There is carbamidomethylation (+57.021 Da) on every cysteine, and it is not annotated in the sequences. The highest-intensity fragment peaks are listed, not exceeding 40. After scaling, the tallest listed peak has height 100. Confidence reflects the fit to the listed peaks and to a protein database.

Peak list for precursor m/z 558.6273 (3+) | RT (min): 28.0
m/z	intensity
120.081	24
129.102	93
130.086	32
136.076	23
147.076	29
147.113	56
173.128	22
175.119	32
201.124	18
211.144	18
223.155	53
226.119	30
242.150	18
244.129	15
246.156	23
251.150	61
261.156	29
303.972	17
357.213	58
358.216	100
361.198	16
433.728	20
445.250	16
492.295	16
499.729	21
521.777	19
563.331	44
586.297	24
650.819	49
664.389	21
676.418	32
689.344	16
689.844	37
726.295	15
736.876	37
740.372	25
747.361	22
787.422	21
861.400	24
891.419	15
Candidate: FLLEEPMPFFYLK (confidence 0.90)
Intensity explained: 28% | Backbone bonds with an ion: 5 of 12 | Organism: Homo sapiens | Residues the ladder does not order: F1-L2, P6-L12
Fragment annotation:
immonium F	120.081
y1-H2O+	129.102
y1-NH3+	130.086
immonium Y	136.076
y1+	147.113
b2+	261.156
y8++	521.777
y9++	586.297
y10++	650.819

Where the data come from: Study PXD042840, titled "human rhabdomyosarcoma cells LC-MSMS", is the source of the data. This sample is of Homo sapiens origin. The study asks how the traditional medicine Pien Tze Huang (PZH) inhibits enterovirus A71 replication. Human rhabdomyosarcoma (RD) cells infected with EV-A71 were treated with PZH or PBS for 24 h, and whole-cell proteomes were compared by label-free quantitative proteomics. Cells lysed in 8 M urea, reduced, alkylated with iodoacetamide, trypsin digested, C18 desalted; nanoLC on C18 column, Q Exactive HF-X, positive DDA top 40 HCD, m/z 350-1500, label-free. The digesting enzyme was trypsin. Fragmentation method: HCD.